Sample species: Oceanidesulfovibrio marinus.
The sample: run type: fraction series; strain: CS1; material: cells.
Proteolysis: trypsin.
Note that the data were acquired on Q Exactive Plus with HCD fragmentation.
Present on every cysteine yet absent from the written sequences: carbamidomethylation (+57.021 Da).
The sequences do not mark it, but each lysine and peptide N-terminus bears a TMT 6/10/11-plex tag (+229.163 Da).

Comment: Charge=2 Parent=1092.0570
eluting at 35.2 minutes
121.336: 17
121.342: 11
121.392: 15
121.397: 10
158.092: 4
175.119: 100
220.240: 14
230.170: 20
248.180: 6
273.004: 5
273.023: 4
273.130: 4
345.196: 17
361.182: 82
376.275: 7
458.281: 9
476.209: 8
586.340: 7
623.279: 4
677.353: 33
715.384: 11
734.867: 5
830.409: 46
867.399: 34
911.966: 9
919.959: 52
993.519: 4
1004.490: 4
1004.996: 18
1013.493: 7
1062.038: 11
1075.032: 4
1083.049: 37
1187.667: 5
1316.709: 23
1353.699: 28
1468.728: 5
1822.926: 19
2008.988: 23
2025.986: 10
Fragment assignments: 175.119 y1; 361.182 y3; 476.209 y4; 623.279 y5; 867.399 y7; 1353.699 y9; 677.353 y9^2; 1468.728 y10; 734.867 y10^2; 919.959 y13^2; 345.196 b1; 458.281 b2; 586.340 b3; 715.384 b4; 830.409 b5; 1187.667 b6; 1316.709 b7; 1822.926 b11; 911.966 b11^2; 2008.988 b13; 1004.996 b13^2; 158.092 y1-17; 1083.049 p-18^2; 230.170 tag ion
Top candidate: DLQEDKEPFFDADR
ID confidence: 99%
Chemical formula: C91[13C]8H149N21[15N]2O32
Calculated mass: 2182.0948 Da
Precursor error: +2.1 ppm
Bonds covered: 11 of 13
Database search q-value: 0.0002
Protein match: Argininosuccinate lyase (argH, A0ABX6NEH3)
Residues: 324-337
Species: Oceanidesulfovibrio marinus
Order not shown by the fragments: P8-F9, A12-D13